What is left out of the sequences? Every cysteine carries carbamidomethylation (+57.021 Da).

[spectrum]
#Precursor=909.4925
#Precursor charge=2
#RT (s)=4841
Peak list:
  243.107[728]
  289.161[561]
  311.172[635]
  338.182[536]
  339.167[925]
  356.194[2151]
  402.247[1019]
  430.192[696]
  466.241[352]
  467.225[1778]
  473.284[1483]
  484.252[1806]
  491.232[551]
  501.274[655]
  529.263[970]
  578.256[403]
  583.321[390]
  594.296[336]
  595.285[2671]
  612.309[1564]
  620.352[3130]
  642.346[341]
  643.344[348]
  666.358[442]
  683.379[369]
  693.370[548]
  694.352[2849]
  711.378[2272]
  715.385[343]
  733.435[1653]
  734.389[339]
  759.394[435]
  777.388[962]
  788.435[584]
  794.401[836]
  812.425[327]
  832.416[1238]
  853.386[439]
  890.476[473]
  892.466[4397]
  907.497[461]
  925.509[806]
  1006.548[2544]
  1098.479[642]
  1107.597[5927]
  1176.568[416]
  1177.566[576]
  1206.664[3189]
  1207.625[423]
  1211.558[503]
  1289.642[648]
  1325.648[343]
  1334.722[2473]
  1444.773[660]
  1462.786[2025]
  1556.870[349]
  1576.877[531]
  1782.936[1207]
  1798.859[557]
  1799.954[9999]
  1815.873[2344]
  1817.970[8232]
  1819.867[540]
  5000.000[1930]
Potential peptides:
1) QNIQQVTLCIFALNR: near certain
Mods: only the fixed ones | Formula: C79H132N24O23S | Calculated monoisotopic mass: 1816.9618 Da | Precursor mass error: +4.8 ppm | Intensity explained: 60% | Bonds covered: 12 of 14 | Order not fixed by the main ion series: Q1-N2, N14-R15
Labelled peaks: 1817.970: prec; 1107.597: y9; 1206.664: y10; 620.352: y5; 694.352: b6-NH3; 595.285: b5-NH3; 1006.548: y8; 1334.722: y11; 711.378: b6; 356.194: b3; 1462.786: y12; 484.252: b4; 467.225: b4-NH3; 733.435: y6; 612.309: b5; 473.284: y4; 402.247: y3; 339.167: b3-NH3; 925.509: b8; 243.107: b2; 1444.773: y12-H2O; 788.435: y13++; 289.161: y2; 693.370: b6-H2O; 338.182: b3-H2O; 907.497: b8-H2O; 683.379: a6; 466.241: b4-H2O; 594.296: b5-H2O; 812.425: b7
Another precursor seems to contribute: TDVNVIACIGETLQER, 2+, precursor 909.46. Ions: 430.192: b4; 529.263: b5; 642.346: b6; 832.416: y7; 1176.568: y10; 1289.642: y11

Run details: Origin (species): Adineta vaga. The sample: material: whole animal soluble protein extract. The peptides result from digestion with trypsin. Note that the instrument was timsTOF Pro.